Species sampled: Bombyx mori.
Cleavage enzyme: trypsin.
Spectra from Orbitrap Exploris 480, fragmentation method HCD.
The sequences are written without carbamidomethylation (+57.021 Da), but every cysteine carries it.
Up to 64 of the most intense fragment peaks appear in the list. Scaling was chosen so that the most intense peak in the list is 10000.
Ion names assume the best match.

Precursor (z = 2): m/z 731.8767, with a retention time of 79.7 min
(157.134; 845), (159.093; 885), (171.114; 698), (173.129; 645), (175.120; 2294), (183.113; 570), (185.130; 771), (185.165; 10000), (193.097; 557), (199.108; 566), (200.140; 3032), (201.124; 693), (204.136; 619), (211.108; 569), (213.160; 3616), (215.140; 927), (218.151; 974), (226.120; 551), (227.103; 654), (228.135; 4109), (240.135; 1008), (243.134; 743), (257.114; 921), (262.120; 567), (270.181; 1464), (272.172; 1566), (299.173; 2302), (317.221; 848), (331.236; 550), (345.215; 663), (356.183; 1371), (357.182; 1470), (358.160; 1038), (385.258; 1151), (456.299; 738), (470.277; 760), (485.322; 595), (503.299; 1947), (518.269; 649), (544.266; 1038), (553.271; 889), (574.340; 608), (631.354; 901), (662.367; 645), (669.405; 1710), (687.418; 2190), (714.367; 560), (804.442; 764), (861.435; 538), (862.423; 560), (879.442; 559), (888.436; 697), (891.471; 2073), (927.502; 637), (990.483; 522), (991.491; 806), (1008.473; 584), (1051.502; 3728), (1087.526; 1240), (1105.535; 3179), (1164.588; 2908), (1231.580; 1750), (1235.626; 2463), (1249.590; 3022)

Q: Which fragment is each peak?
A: 175.12 y1 +R, 385.26 y3 +PL, 456.30 y4 +A, 804.44 y7 +ANY, 891.47 y8 +S, 1051.50 y9 +C, 1164.59 y10 +L, 1235.63 y11 +A, 228.14 b2 +NL, 299.17 b3 +A, 211.11 b2-NH3, 200.14 a2

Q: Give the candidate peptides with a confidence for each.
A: NLALCSANYAPLR (secure, 99%)

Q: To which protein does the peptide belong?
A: Armadillo segment polarity protein (A0A8R2C9X5), residues 526 to 538; number of other genes with the same peptide: 3.

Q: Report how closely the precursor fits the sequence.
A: -0.7 ppm, based on a calculated m/z of 731.8772.